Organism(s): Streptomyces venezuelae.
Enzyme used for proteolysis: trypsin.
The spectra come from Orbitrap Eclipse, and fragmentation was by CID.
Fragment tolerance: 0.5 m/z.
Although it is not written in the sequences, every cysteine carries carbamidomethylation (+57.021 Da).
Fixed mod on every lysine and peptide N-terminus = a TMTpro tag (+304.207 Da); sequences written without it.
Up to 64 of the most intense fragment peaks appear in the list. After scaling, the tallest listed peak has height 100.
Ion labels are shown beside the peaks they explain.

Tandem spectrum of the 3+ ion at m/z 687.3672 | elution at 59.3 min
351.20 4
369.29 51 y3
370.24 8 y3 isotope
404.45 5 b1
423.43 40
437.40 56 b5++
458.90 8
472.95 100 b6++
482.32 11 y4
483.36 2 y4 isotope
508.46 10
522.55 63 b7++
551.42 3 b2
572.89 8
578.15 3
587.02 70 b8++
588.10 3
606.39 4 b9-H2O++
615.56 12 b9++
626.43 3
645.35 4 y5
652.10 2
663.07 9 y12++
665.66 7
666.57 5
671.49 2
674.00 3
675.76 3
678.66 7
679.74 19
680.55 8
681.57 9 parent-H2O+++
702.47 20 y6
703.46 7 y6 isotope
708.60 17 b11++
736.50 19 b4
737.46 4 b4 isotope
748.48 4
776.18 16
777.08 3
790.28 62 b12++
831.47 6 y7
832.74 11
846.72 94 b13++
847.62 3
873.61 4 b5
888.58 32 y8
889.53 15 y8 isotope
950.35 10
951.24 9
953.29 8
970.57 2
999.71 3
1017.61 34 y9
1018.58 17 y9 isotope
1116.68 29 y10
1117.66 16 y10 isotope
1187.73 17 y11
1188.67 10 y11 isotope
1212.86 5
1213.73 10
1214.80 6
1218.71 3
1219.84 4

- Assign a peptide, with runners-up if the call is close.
  #1 VFQGHAVEGEGYIPPR 99%